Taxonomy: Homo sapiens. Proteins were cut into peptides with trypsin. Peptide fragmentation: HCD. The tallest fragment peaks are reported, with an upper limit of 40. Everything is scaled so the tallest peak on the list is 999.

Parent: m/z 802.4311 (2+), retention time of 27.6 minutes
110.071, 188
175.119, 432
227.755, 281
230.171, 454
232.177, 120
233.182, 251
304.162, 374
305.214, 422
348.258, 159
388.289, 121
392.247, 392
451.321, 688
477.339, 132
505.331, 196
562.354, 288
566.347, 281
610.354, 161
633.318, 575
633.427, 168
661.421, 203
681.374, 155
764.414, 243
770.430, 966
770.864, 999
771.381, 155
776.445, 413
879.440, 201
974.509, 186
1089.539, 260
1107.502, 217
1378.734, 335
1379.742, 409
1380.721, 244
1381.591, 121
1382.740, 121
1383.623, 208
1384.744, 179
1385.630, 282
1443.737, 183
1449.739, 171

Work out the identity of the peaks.
* 305.214 = tag ion
* 392.247 = b1
* 451.321 = y1
* 477.339 = a2
* 505.331 = b2
* 562.354 = b3
* 566.347 = y2
* 633.427 = a4
* 661.421 = b4
* 681.374 = y3
* 764.414 = y4-CH4SO
* 770.430 = parent-CH4SO^2+
* 776.445 = b5
* 879.440 = y5-CH4SO
* 974.509 = b7-CH4SO
* 1089.539 = b8-CH4SO

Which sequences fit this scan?
[TMTpro]-SLGVDM[Oxidation]DDK[TMTpro]
Confidence in the match: firm, 99%

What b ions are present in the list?
b1, b2, b3, b4 and b5.

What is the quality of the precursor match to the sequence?
Calculated m/z 802.4283 implies an error of +3.5 ppm.